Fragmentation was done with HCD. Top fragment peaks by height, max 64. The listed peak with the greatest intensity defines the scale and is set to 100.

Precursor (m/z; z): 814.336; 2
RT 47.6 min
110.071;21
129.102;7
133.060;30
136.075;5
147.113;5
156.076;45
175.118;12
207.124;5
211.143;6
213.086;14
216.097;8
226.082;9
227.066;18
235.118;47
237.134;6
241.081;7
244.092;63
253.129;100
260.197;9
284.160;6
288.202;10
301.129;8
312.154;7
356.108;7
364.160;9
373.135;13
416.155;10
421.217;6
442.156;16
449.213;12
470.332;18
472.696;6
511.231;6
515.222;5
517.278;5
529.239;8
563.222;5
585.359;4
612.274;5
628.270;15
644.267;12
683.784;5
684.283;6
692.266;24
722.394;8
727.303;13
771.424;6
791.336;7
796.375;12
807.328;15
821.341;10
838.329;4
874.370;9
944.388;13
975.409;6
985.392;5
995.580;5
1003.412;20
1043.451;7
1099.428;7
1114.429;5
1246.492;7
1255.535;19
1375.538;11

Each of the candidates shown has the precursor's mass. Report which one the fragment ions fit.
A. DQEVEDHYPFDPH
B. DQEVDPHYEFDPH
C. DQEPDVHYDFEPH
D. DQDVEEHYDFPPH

Choice C (DQEPDVHYDFEPH). b and y ions matched in the spectrum: 9 for A, 14 for B, 17 for C and 5 for D.

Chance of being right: 0.99
Ions assigned: 110.071: immonium H; 136.075: immonium Y; 156.076: y(1); 213.086: internal PD; 216.097: a(2); 226.082: b(2)-H2O; 227.066: b(2)-NH3; 235.118: y(2)-H2O; 237.134: internal VH; 244.092: b(2); 253.129: y(2); 301.129: internal HY; 312.154: internal PDV; 356.108: b(3)-NH3; 364.160: y(3)-H2O; 373.135: b(3); 416.155: internal HYD; 449.213: internal PDVH; 472.696: y(7)(2+); 511.231: y(4)-H2O; 515.222: internal DVHY; 529.239: y(4); 563.222: internal HYDF; 612.274: internal PDVHY; 628.270: y(10)(2+); 644.267: y(5); 683.784: y(11)-H2O(2+); 684.283: b(6); 727.303: internal PDVHYD; 807.328: y(6); 821.341: b(7); 944.388: y(7); 1043.451: y(8); 1099.428: b(9); 1246.492: b(10); 1255.535: y(10); 1375.538: b(11)